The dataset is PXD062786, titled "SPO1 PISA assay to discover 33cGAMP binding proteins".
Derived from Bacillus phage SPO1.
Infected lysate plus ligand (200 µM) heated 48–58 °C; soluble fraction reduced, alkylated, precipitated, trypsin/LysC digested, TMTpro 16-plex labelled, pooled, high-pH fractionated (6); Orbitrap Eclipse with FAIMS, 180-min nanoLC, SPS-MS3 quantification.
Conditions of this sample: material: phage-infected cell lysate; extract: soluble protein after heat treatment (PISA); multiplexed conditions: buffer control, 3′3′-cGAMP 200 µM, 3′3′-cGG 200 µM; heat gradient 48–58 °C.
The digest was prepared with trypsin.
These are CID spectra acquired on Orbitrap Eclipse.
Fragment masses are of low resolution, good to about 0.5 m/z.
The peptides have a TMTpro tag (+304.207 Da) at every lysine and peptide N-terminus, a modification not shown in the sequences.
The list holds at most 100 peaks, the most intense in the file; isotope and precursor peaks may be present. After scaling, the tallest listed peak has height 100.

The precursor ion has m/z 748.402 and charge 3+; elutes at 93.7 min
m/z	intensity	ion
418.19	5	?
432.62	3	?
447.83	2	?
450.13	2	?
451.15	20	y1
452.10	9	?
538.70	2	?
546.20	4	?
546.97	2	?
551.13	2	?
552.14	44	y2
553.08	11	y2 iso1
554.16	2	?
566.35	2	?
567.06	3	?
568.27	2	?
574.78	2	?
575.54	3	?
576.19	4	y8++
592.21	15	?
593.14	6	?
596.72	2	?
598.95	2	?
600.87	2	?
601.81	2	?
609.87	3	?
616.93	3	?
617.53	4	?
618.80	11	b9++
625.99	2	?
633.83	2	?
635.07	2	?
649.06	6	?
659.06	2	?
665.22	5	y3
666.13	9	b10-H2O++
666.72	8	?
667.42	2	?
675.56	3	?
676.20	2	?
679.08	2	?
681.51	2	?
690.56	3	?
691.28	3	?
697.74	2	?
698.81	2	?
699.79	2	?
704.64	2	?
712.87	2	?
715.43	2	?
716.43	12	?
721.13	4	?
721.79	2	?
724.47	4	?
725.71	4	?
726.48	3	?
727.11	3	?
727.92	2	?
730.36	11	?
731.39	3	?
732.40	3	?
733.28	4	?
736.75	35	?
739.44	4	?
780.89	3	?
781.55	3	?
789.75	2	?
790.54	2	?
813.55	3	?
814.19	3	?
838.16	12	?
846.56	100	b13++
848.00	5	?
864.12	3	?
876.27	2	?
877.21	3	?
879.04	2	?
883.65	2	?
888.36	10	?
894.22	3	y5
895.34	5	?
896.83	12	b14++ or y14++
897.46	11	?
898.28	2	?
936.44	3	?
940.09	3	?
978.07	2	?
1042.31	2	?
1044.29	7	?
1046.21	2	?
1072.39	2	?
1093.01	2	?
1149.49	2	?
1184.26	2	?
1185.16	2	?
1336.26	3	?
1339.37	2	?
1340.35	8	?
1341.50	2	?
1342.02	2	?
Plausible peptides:
#1 M(+15.99)LNNANNGSIDNLTK: 99%
Modifications: oxidation on M1 | Calculated monoisotopic mass: 2242.1873 Da | Share of listed intensity explained: 39% | Cleavages seen: 6 of 14 | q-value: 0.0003 | Order not shown by the fragments: M1-N7, G8-S9, D11-N12